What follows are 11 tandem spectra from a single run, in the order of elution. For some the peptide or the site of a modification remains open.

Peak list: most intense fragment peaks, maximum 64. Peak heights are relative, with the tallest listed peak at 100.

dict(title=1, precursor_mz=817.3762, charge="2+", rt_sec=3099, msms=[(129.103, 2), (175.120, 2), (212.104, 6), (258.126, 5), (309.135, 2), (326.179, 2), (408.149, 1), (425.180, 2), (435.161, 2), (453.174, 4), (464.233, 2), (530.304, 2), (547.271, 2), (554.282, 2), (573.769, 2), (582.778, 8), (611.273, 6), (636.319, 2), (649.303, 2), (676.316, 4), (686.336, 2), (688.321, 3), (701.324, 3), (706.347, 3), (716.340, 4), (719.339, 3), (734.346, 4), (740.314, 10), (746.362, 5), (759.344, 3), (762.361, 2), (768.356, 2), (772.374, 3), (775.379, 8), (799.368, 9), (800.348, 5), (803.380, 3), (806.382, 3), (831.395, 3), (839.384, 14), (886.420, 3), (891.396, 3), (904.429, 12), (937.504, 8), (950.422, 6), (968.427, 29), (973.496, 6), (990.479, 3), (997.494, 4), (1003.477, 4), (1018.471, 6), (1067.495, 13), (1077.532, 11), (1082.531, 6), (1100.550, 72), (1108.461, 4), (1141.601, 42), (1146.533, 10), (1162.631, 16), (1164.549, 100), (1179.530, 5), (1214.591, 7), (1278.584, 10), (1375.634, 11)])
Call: GSNPNPVEVEM(+15.99)STEK (almost certain, 99%)
Calculated mass: 1632.7301 Da; Intensity explained: 62%
Matched peaks: 129.103 [y1-H2O]; 212.104 [int NP]; 453.174 [b5-NH3]; 464.233 [y4]; 547.271 [y5-CH4SO]; 554.282 [int PVEVE]; 573.769 [y10-H2O++]; 582.778 [y10++]; 611.273 [y5]; 676.316 [y6-CH4SO]; 688.321 [y12++]; 740.314 [y6]; 839.384 [y7]; 904.429 [y8-CH4SO]; 950.422 [y8-H2O]; 968.427 [y8]; 1067.495 [y9]; 1100.550 [y10-CH4SO]; 1146.533 [y10-H2O]; 1164.549 [y10]; 1214.591 [y11-CH4SO]; 1278.584 [y11]; 1375.634 [y12]

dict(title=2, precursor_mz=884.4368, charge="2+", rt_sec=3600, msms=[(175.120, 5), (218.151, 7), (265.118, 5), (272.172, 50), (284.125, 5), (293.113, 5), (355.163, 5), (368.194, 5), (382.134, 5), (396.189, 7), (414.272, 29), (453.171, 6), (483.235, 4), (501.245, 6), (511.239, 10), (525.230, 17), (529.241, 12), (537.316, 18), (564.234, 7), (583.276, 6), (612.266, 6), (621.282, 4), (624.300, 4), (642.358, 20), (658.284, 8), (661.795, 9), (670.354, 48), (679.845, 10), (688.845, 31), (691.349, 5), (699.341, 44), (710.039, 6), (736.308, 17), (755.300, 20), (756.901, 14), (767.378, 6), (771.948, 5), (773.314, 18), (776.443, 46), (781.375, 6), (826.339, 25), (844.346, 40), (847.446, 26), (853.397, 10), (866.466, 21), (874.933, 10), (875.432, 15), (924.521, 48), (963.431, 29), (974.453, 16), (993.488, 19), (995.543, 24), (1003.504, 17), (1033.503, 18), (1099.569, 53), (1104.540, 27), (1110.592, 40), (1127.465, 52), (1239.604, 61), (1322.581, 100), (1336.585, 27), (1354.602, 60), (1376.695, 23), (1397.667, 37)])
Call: EYVHEDAPADLNPVAK (almost certain, 99%)
Calculated mass: 1766.8475 Da; Intensity explained: 45%
Matched peaks: 218.151 [y2]; 265.118 [a2]; 284.125 [int DAP]; 293.113 [b2]; 355.163 [int DAPA]; 382.134 [int HED]; 414.272 [y4]; 453.171 [int HEDA]; 501.245 [a4]; 511.239 [b4-H2O]; 529.241 [b4]; 564.234 [b10++]; 658.284 [b5]; 679.845 [y13-H2O++]; 688.845 [y13++]; 755.300 [b6-H2O]; 773.314 [b6]; 826.339 [b7-H2O]; 844.346 [b7]; 875.432 [precursor-H2O++]; 924.521 [y9]; 995.543 [y10]; 1110.592 [y11]; 1127.465 [b10]; 1239.604 [y12]; 1336.585 [b12-H2O]; 1354.602 [b12]; 1376.695 [y13]

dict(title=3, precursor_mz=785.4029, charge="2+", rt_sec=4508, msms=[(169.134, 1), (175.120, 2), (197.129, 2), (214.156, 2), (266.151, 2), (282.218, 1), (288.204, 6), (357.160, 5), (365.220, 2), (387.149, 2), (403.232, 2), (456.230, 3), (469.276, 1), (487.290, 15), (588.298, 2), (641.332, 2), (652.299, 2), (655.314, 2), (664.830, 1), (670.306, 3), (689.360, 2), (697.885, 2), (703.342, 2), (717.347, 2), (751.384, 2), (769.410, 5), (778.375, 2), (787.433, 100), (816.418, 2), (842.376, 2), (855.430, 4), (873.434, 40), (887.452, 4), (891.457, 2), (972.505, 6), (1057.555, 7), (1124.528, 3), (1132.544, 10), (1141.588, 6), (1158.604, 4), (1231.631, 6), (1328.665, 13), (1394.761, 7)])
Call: QLPVC(+57.02)VPSSDPSVGK (highly likely, 90%)
Calculated mass: 1568.7868 Da; Intensity explained: 35%
Matched peaks: 214.156 [a2]; 357.160 [int PVC(+57.02)]; 456.230 [int PVC(+57.02)V]; 469.276 [y5-H2O]; 487.290 [y5]; 664.830 [y13++]; 689.360 [y7]; 855.430 [y9-H2O]; 873.434 [y9]; 972.505 [y10]; 1132.544 [y11]; 1328.665 [y13]
Looks chimeric with: GAGTGGLGLAVEGPSEAK (2+), giving 588.298 [y6]; 717.347 [y7]; 816.418 [y8]; 887.452 [y9]; 1057.555 [y11]

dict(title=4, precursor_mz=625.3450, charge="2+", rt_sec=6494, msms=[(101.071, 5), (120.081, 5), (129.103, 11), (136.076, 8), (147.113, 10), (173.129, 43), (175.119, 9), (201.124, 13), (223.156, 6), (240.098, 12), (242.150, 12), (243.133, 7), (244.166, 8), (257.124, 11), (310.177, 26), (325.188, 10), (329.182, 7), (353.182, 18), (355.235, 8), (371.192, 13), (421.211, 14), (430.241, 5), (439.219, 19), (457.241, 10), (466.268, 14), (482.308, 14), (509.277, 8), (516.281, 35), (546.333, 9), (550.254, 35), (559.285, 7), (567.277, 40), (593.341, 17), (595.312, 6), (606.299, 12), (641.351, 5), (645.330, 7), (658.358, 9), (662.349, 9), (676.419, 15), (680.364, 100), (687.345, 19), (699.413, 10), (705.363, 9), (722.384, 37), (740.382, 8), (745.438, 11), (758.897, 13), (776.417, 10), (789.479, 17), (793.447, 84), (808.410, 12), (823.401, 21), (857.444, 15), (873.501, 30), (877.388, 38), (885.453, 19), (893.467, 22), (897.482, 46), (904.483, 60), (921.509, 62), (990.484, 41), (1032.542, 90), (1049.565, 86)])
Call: TVQQILQEYK (almost certain, 99%)
Calculated mass: 1248.6714 Da; Intensity explained: 60%
Matched peaks: 101.071 [imm. Q]; 129.103 [y1-H2O]; 136.076 [imm. Y]; 147.113 [y1]; 173.129 [a2]; 201.124 [b2]; 242.150 [int QI]; 257.124 [int QQ]; 310.177 [y2]; 329.182 [b3]; 353.182 [int LQE-H2O]; 355.235 [int QIL]; 371.192 [int LQE]; 421.211 [y3-H2O]; 439.219 [y3]; 457.241 [b4]; 516.281 [y8-H2O++]; 550.254 [y4-NH3]; 567.277 [y4]; 662.349 [y5-H2O]; 680.364 [y5]; 776.417 [y6-NH3]; 793.447 [y6]; 904.483 [y7-NH3]; 921.509 [y7]; 1032.542 [y8-NH3]; 1049.565 [y8]

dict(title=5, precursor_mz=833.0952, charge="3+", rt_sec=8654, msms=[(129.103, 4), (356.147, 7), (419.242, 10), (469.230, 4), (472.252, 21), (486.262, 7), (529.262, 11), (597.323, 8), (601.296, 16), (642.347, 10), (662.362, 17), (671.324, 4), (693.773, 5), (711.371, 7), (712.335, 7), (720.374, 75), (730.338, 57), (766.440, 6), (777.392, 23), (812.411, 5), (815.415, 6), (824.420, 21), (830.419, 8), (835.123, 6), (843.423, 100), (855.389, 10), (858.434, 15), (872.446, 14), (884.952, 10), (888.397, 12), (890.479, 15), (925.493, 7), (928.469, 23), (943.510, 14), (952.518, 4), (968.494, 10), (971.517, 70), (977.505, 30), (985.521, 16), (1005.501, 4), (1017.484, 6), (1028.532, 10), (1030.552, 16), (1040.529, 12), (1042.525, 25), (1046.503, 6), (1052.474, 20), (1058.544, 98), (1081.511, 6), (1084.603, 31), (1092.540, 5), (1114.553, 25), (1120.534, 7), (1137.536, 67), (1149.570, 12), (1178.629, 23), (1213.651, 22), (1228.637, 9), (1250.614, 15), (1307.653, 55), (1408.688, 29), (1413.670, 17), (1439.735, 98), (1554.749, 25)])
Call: KADVDISTLDPEELKIEEPAER (almost certain, 99%)
Calculated mass: 2496.2595 Da; Intensity explained: 58%
Matched peaks: 356.147 [int PEE]; 469.230 [int PEEL]; 472.252 [y4]; 486.262 [y8++]; 529.262 [b5]; 597.323 [int PEELK]; 601.296 [y5]; 642.347 [b6]; 711.371 [b7-H2O]; 720.374 [y12++]; 730.338 [y6]; 812.411 [b8-H2O]; 830.419 [b8]; 843.423 [y7]; 884.952 [y15++]; 925.493 [b9-H2O]; 928.469 [y16++]; 943.510 [b9]; 971.517 [y8]; 1040.529 [b10-H2O]; 1042.525 [y18++]; 1058.544 [b10]; 1084.603 [y9]; 1149.570 [y20++]; 1213.651 [y10]; 1413.670 [b13]; 1439.735 [y12]

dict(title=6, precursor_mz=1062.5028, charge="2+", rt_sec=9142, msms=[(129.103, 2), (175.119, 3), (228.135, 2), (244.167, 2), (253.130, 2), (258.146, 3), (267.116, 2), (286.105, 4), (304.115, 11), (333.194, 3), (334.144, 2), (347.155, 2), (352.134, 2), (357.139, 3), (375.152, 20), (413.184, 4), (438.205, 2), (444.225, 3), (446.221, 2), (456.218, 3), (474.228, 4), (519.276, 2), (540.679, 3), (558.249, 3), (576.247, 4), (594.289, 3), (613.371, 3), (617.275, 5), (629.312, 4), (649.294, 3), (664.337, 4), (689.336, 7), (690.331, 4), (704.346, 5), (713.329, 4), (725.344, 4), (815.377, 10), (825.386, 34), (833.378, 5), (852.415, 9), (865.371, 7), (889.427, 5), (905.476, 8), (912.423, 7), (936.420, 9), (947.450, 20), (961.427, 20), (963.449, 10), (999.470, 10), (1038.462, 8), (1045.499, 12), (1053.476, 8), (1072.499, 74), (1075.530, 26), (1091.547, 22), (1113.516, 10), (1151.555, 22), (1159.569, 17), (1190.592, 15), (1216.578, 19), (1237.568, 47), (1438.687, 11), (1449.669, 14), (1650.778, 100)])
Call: STDAVPEWYKEQVEEWK (highly likely, 90%)
Calculated mass: 2122.9848 Da; Intensity explained: 26%
Matched peaks: 129.103 [y1-H2O]; 286.105 [b3-H2O]; 304.115 [b3]; 333.194 [y2]; 347.155 [a4]; 357.139 [b4-H2O]; 375.152 [b4]; 413.184 [int PEW]; 444.225 [y3-H2O]; 576.247 [int PEWY]; 704.346 [int PEWYK]; 947.450 [y7]; 1650.778 [y12]

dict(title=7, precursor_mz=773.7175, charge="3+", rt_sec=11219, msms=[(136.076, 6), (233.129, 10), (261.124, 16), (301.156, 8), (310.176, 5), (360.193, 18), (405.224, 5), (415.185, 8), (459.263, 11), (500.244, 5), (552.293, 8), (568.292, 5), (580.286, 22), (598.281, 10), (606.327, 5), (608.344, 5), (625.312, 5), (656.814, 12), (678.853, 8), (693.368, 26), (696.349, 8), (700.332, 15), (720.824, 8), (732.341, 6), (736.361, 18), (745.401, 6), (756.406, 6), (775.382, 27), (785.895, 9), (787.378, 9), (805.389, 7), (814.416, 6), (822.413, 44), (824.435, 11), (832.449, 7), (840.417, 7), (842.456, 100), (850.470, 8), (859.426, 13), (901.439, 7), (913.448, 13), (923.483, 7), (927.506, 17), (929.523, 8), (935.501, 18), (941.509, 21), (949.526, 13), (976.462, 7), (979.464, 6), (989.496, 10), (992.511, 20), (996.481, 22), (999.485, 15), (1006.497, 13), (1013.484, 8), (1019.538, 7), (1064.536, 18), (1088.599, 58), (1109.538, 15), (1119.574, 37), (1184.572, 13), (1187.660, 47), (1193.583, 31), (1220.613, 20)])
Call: IENLESTPELEELELYQNR (highly likely, 90%)
Calculated mass: 2318.1278 Da; Intensity explained: 22%
Matched peaks: 136.076 [imm. Y]; 415.185 [int ESTP]; 580.286 [y4]; 693.368 [y5]; 787.378 [b7]; 805.389 [y6-NH3]; 822.413 [y6]; 935.501 [y7]; 1013.484 [b9]; 1064.536 [y8]; 1109.538 [b10-NH3]; 1193.583 [y9]

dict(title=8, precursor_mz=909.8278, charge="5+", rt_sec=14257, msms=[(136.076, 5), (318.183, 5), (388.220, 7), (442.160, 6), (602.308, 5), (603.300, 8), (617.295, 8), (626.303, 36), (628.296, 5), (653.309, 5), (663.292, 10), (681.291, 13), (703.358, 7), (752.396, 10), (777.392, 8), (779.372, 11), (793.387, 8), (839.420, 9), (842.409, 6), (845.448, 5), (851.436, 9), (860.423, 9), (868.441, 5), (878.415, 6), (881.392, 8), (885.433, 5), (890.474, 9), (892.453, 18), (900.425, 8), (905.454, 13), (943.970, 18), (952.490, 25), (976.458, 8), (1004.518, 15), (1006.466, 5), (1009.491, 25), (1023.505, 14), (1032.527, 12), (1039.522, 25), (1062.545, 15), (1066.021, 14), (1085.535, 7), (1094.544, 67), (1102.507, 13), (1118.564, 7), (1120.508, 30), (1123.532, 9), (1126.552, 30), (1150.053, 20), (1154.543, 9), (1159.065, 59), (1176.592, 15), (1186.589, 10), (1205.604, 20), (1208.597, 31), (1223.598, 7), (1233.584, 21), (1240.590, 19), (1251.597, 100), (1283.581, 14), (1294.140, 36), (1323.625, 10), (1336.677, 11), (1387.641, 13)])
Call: EMSPHVPLNDYYDYYAPDFQLHLTPSSIPNSNSPEHLEK (about even, 60%); else another sequence or form (about even, 40%)
Matched peaks: 136.076 [imm. Y]; 442.160 [int DYY]; 617.295 [y11-H2O++]; 626.303 [y11++]; 653.309 [a6]; 663.292 [b6-H2O]; 681.291 [b6]; 752.396 [y6]; 839.420 [y7]; 860.423 [y16-NH3++]; 1102.507 [b10-H2O]; 1120.508 [b10]; 1154.543 [y10]; 1233.584 [y11-H2O]; 1251.597 [y11]; 1283.581 [b11]; 1294.140 [y23++]

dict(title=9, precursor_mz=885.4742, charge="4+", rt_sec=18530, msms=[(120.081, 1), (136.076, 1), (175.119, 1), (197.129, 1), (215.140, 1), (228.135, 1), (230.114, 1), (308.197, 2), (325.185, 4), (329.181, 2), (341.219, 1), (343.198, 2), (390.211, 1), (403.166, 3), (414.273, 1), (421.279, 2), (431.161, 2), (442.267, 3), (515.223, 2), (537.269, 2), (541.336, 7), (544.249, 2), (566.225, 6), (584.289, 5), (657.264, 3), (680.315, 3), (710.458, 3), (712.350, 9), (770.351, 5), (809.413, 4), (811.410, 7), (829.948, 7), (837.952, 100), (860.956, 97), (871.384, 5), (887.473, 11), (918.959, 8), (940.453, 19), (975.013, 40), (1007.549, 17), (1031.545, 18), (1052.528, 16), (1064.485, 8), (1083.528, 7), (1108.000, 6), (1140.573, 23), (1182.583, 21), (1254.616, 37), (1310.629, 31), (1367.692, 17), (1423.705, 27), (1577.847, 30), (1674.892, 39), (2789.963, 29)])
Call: ITQVIGAVVDVHFDEQLPPILNSLEVQGHTNR (highly likely, 90%)
Calculated mass: 3537.8580 Da; Intensity explained: 44%
Matched peaks: 120.081 [imm. F]; 175.119 [y1]; 197.129 [b2-H2O]; 215.140 [b2]; 228.135 [int QV]; 230.114 [int TQ]; 308.197 [int LPP]; 325.185 [b3-H2O]; 329.181 [int TQV]; 341.219 [int QVI]; 343.198 [b3]; 390.211 [y3]; 414.273 [a4]; 421.279 [int LPPI]; 442.267 [b4]; 584.289 [y5]; 712.350 [y6]; 811.410 [y7]; 837.952 [y15++]; 940.453 [y8]; 1140.573 [y10]; 1254.616 [y11]; 1367.692 [y12]; 1577.847 [y14]; 1674.892 [y15]

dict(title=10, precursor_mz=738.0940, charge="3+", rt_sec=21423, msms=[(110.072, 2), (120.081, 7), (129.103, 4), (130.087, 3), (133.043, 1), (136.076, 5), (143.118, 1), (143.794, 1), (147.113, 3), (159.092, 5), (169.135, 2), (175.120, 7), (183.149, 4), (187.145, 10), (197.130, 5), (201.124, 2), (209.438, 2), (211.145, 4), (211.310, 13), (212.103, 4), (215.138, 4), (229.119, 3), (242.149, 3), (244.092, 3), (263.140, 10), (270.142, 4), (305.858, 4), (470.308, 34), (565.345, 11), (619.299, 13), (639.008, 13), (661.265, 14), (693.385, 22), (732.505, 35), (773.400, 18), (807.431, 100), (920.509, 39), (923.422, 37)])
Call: VPASPLGGQLADSSSLIFVILK (highly likely, 90%)
Calculated mass: 2211.2515 Da; Intensity explained: 51%
Matched peaks: 120.081 [imm. F]; 129.103 [y1-H2O]; 130.087 [y1-NH3]; 147.113 [y1]; 169.135 [a2]; 183.149 [int PL-CO]; 187.145 [y3++]; 197.130 [b2]; 201.124 [int SL]; 211.145 [int PL]; 242.149 [int QL]; 565.345 [b6]; 732.505 [y6]; 807.431 [b9]; 920.509 [b10]

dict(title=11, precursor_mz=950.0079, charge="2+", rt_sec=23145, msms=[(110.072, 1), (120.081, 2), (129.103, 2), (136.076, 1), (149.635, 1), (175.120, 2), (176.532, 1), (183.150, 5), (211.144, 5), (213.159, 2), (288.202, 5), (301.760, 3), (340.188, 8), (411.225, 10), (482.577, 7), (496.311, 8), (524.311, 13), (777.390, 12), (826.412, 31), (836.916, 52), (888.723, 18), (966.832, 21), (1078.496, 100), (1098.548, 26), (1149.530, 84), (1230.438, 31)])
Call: LLPLEALAHDFFDELR (highly likely, 90%)
Calculated mass: 1897.9938 Da; Intensity explained: 71%
Matched peaks: 110.072 [imm. H]; 120.081 [imm. F]; 175.120 [y1]; 183.150 [int LP-CO]; 211.144 [int LP]; 288.202 [y2]; 340.188 [int PLE]; 411.225 [int PLEA]; 524.311 [int PLEAL]; 826.412 [y6]; 836.916 [y14++]; 1078.496 [y8]; 1149.530 [y9]

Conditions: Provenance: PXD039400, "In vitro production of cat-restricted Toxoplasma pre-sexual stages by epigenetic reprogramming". Species listed for the study: Homo sapiens and Toxoplasma gondii RH. Sample conditions: strain: RH AP2XII-1 mAID / AP2XI-2 mAID; material: infected human foreskin fibroblast cells; genotype: AP2XII-1 and AP2XI-2 conditional double knockdown (auxin-inducible degron); treatment: indole-3-acetic acid (AP2 depletion); time: 48 h; medium: DMEM with 10% fetal bovine serum. The digest was prepared with trypsin. The experiment used Q Exactive HF as its mass spectrometer.